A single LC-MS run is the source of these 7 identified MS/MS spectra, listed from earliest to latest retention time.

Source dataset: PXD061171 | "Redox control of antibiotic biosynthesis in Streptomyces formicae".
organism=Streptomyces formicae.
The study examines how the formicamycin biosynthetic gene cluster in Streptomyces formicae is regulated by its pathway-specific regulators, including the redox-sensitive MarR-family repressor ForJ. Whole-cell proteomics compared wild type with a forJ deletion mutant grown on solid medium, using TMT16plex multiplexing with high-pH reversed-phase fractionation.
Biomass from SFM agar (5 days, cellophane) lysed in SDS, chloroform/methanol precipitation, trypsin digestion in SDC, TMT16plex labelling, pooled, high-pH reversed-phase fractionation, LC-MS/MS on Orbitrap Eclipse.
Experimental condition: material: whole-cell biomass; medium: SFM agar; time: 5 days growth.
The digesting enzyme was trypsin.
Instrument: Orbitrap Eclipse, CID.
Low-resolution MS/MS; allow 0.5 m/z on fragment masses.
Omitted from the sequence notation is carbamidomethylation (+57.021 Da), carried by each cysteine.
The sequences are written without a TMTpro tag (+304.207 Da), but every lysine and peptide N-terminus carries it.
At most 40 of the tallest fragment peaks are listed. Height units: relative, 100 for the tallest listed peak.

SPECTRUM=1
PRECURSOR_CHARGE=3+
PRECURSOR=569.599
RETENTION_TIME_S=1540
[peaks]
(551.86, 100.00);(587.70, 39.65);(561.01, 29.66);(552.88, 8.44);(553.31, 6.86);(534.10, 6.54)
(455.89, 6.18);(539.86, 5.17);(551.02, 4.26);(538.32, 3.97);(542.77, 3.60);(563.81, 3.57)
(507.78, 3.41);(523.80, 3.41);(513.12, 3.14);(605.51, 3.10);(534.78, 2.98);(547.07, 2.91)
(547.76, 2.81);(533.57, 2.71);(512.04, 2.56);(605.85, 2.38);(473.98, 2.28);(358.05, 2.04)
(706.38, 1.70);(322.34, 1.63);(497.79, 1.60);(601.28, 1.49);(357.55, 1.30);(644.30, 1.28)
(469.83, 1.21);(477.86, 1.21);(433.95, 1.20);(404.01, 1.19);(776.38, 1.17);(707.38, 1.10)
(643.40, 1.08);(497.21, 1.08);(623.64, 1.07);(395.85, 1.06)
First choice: NASETADAHNCGR - highly likely, 90%
Mods: only the fixed ones
Elemental formula: C60[13C]7H108N22[15N]2O26S
Theoretical neutral mass: 1705.7763 Da
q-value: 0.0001
From protein: Dipeptidase (KY5_3214, A0A291Q9D0)
Position in protein: 136-148
Neutral mass: 1705.775 Da
Assignments: no ion series assigned

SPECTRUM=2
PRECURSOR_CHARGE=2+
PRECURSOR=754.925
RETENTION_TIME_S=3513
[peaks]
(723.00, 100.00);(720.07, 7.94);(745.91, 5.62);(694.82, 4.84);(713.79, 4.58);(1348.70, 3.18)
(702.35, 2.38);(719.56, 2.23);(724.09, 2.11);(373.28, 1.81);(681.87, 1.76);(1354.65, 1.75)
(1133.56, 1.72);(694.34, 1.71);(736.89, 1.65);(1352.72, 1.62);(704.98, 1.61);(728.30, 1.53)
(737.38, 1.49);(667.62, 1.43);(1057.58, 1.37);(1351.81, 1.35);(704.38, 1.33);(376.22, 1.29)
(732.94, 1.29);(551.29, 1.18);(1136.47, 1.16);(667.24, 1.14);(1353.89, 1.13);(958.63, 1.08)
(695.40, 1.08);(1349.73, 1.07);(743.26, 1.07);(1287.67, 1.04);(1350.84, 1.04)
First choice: M[Oxidation]VALQGTDVVR - highly likely, 90%
Mods: oxidation on M1
Elemental formula: C58[13C]7H114N16[15N]2O20S
Theoretical neutral mass: 1507.8353 Da
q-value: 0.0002
From protein: Pyrophosphate--fructose 6-phosphate 1-phosphotransferase (pfp, A0A291Q5P3)
Position in protein: 306-316
Neutral mass: 1507.835 Da
Assignments:
| m/z | ion |
|---|---|
| 745.91 | p-18^2 |

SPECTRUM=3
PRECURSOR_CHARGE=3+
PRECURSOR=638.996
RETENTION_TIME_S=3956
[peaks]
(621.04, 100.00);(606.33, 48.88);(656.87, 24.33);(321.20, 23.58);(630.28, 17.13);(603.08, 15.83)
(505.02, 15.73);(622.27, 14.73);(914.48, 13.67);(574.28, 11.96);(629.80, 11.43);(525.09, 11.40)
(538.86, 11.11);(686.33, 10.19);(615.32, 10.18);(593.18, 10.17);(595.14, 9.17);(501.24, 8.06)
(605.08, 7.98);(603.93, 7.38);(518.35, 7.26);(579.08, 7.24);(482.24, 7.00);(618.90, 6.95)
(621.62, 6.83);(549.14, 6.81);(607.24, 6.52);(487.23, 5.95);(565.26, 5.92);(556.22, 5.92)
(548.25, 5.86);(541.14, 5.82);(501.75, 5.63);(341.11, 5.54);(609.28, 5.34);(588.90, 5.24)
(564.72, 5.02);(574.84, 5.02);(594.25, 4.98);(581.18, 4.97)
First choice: VNPDGDVDLPDEAVR - highly likely, 90%
Mods: only the fixed ones
Elemental formula: C75[13C]7H132N20[15N]2O30
Theoretical neutral mass: 1913.9655 Da
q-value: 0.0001
From protein: NAD-dependent protein deacetylase (cobB, A0A291QMQ3)
Position in protein: 172-186
Neutral mass: 1913.966 Da
Assignments:
| m/z | ion |
|---|---|
| 606.33 | b9-18^2 |
| 914.48 | y8 |
| 686.33 | y6 |
| 615.32 | b3 or b9^2 |
| 593.18 | y11^2 |
| 501.24 | b7^2 or b2-17 |
| 518.35 | b2 |
| 564.72 | y10^2 |

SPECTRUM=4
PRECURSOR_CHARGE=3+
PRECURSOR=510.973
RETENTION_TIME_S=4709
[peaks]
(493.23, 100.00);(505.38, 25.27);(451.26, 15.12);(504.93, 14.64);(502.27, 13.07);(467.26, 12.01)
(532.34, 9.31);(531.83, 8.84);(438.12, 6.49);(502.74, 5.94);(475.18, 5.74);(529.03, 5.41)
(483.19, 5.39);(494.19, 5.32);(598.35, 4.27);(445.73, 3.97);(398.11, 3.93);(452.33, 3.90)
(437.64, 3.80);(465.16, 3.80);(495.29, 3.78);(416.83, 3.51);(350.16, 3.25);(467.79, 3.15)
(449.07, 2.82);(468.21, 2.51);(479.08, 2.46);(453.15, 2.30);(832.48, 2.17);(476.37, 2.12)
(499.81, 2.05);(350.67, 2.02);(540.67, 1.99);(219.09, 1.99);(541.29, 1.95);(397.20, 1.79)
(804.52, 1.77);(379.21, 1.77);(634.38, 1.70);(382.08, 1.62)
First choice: VDELATFK - highly likely, 90%
Mods: only the fixed ones
Elemental formula: C58[13C]14H117N11[15N]4O20
Theoretical neutral mass: 1529.8950 Da
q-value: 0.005
From protein: Citrate synthase (KY5_2891c, A0A291Q874)
Position in protein: 101-108
Neutral mass: 1529.897 Da
Assignments:
| m/z | ion |
|---|---|
| 505.38 | p-18^3 |
| 451.26 | y1 |
| 502.27 | b2-17 |
| 467.26 | b6^2 |
| 531.83 | b7-18^2 |
| 598.35 | y2 |
| 452.33 | y1 13C |
| 416.83 | b5^2 |
| 832.48 | b5 |

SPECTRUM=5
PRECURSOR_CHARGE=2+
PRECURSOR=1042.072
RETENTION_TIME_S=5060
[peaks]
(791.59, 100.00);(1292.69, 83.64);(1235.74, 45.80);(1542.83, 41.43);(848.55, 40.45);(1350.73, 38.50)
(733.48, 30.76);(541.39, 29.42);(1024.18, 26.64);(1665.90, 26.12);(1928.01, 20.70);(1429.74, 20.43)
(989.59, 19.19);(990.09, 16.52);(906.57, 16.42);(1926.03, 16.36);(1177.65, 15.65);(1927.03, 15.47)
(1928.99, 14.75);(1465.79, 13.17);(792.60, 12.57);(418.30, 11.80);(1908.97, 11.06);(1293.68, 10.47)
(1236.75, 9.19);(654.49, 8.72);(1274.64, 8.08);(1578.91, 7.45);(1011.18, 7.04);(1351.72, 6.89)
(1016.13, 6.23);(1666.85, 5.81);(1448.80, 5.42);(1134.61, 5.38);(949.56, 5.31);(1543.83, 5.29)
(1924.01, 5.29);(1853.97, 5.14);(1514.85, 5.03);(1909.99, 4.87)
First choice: LSLDDTVEDHLPGLVR - almost certain, 99%
Mods: only the fixed ones
Elemental formula: C85[13C]7H152N22[15N]2O30
Theoretical neutral mass: 2082.1282 Da
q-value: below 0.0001
From protein: D-alanyl-D-alanine carboxypeptidase (KY5_7901, A0A291QMI9)
Position in protein: 114-129
Neutral mass: 2082.129 Da
Assignments:
| m/z | ion |
|---|---|
| 791.59 | y7 |
| 1292.69 | b9 |
| 1235.74 | y11 |
| 1542.83 | b11 |
| 848.55 | b5 |
| 1350.73 | y12 |
| 733.48 | b4 |
| 541.39 | y5 |
| 1665.90 | y15 |
| 1429.74 | b10 |
| 906.57 | y8 |
| 1177.65 | b8 |
| 1465.79 | y13 |
| 792.60 | y7 13C |
| 418.30 | b1 |
| 1908.97 | b15 |
| 1293.68 | b9 13C |
| 1236.75 | y11 13C |
| 654.49 | y6 |
| 1274.64 | b9-18 |
| 1578.91 | y14 |
| 1351.72 | y12 13C |
| 1666.85 | y15 13C |
| 1448.80 | y13-17 |
| 1134.61 | y10 |
| 949.56 | b6 |
| 1543.83 | b11 13C |
| 1514.85 | a11 |
| 1909.99 | b15 13C |

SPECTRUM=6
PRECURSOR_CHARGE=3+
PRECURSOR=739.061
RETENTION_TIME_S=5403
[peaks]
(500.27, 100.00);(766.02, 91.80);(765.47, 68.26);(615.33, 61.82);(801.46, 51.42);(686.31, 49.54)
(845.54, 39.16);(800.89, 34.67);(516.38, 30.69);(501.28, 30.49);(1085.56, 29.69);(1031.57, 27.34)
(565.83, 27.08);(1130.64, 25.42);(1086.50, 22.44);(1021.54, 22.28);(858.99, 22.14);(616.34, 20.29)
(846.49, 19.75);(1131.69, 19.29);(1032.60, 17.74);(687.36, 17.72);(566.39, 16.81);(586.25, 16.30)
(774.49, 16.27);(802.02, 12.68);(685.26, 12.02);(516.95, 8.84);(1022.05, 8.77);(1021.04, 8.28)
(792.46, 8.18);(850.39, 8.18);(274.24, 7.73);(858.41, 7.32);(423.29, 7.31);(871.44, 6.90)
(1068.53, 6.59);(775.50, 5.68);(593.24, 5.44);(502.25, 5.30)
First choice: EIGGIAWVGDNLADPEVR - highly likely, 90%
Mods: only the fixed ones
Elemental formula: C92[13C]7H156N24[15N]2O31
Theoretical neutral mass: 2214.1605 Da
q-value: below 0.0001
From protein: Monooxygenase (KY5_6676, A0A291QJQ1)
Position in protein: 74-91
Neutral mass: 2214.161 Da
Assignments:
| m/z | ion |
|---|---|
| 500.27 | y4 |
| 765.47 | b12^2 |
| 615.33 | y5 |
| 686.31 | y6 |
| 845.54 | b6 |
| 800.89 | b13^2 |
| 516.38 | b7^2 |
| 501.28 | y4 13C |
| 1085.56 | y10 |
| 1031.57 | b7 |
| 565.83 | b8^2 |
| 1130.64 | b8 |
| 1086.50 | y10 13C |
| 616.34 | y5 13C |
| 846.49 | b6 13C |
| 1131.69 | b8 13C |
| 1032.60 | b7 13C |
| 687.36 | y6 13C |
| 774.49 | b5 |
| 1021.04 | b17^2 |
| 274.24 | y2 |
| 858.41 | b14^2 |
| 423.29 | b6^2 |
| 1068.53 | y10-17 |
| 775.50 | b5 13C |
| 593.24 | y11^2 |

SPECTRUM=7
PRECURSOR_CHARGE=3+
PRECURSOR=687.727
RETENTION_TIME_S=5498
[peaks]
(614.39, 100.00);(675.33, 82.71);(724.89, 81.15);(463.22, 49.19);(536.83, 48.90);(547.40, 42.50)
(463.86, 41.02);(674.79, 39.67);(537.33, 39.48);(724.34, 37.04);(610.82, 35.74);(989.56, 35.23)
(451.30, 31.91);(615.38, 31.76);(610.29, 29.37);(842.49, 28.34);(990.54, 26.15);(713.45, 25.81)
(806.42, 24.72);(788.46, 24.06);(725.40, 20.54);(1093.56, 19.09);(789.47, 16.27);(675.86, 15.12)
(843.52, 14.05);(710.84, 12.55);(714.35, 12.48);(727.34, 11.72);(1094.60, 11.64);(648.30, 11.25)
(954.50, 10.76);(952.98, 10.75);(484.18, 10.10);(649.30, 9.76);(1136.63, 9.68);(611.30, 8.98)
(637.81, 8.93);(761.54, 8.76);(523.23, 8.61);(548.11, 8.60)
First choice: LEIQHFFEVYK - almost certain, 99%
Mods: only the fixed ones
Elemental formula: C87[13C]14H151N17[15N]4O24
Theoretical neutral mass: 2060.1592 Da
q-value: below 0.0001
From protein: Inorganic pyrophosphatase (ppa, A0ABY3WD95)
Position in protein: 117-127
Neutral mass: 2060.159 Da
Assignments:
| m/z | ion |
|---|---|
| 614.39 | y2 |
| 675.33 | b8^2 |
| 724.89 | b9^2 |
| 463.22 | b5^2 |
| 536.83 | b6^2 |
| 547.40 | b2 |
| 610.82 | b7^2 |
| 989.56 | y5 |
| 451.30 | y1 |
| 615.38 | y2 13C |
| 842.49 | y4 |
| 990.54 | y5 13C |
| 713.45 | y3 |
| 806.42 | b10^2 |
| 788.46 | b4 |
| 843.52 | y4 13C |
| 714.35 | y3 13C |
| 1136.63 | y6 |
| 637.81 | y7^2 |